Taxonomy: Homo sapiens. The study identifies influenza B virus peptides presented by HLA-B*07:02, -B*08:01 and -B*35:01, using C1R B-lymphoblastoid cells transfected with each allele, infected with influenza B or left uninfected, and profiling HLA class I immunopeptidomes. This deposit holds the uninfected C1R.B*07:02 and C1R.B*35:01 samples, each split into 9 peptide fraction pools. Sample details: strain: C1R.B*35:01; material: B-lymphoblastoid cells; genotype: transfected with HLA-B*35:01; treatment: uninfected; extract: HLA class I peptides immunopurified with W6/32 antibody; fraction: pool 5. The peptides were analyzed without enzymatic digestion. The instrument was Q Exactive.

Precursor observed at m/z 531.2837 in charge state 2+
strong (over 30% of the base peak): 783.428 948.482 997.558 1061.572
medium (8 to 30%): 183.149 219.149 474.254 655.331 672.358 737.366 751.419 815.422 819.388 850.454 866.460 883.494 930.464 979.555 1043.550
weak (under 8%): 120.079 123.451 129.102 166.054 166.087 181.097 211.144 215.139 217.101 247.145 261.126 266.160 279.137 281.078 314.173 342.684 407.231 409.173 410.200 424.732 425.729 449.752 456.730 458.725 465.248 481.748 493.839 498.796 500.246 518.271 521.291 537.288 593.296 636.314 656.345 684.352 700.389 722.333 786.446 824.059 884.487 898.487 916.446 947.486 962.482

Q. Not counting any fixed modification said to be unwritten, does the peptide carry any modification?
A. Yes, the peptide is modified: oxidation on M7.

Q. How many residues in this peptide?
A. Residues: 8.

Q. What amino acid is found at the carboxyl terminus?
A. Leucine or isoleucine (L/I).

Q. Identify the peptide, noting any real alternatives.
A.
#1 VFDRHKM[+15.9949]L | confident, 99%

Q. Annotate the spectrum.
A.
120.079 imm. F
215.139 y2-CH4SO
219.149 a2
247.145 b2
261.126 y2-H2O
279.137 y2
407.231 y3
456.730 b7-H2O++
481.748 y7++
518.271 b4
537.288 int DRHK
655.331 b5
700.389 y5
751.419 y6-CH4SO
783.428 b6
815.422 y6
866.460 b7-CH4SO
898.487 y7-CH4SO
930.464 b7
962.482 y7

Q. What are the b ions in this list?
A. b2, b4, b5, b6 and b7.